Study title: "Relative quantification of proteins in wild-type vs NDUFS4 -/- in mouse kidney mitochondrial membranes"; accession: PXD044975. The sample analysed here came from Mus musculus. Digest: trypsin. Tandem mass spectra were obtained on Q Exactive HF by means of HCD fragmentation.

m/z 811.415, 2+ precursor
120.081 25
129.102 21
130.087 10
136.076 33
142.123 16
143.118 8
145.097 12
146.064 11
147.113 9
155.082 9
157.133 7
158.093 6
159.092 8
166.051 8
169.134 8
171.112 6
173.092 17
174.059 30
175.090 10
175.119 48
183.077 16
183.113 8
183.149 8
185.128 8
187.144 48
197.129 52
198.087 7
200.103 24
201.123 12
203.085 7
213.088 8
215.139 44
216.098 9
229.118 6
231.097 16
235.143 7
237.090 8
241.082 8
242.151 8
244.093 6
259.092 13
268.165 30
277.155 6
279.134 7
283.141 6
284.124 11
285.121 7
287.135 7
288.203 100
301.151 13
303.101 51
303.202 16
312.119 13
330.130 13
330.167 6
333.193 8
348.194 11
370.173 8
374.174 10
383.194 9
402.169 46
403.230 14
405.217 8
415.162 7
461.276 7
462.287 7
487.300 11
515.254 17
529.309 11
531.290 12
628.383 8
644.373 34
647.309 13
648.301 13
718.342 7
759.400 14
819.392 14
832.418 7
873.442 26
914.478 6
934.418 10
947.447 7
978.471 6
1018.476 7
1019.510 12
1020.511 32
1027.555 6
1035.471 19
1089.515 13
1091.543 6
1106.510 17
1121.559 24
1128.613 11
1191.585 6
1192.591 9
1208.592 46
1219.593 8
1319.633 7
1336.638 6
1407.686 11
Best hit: ITAQSTFNDLQDLR
How sure: high, 99%
Alternatives: n/a
Precursor neutral mass: 1620.815 Da; Termini: one end was not made by the enzyme; Stretches of unproven order: I1-T2
Annotation:
m/z 175.119: y1
m/z 288.203: y2
m/z 403.230: y3
m/z 531.290: y4
m/z 644.373: y5
m/z 759.400: y6
m/z 873.442: y7
m/z 1020.511: y8
m/z 1121.559: y9
m/z 1208.592: y10
m/z 1336.638: y11
m/z 1407.686: y12
m/z 215.139: b2
m/z 1091.543: b10
m/z 1219.593: b11
m/z 158.093: y1-NH3
m/z 1319.633: y11-NH3
m/z 197.129: b2-H2O
m/z 268.165: b3-H2O
m/z 187.144: a2
m/z 145.097: int TA-CO
m/z 155.082: int TA-H2O
m/z 173.092: int TA
m/z 198.087: int QS-H2O
m/z 200.103: int AQ
m/z 201.123: int DL-CO
m/z 216.098: int QS
m/z 229.118: int DL
m/z 242.151: int LQ
m/z 244.093: int QD
m/z 283.141: int TAQ-H2O
m/z 287.135: int AQS
m/z 301.151: int TAQ
m/z 120.081: immonium F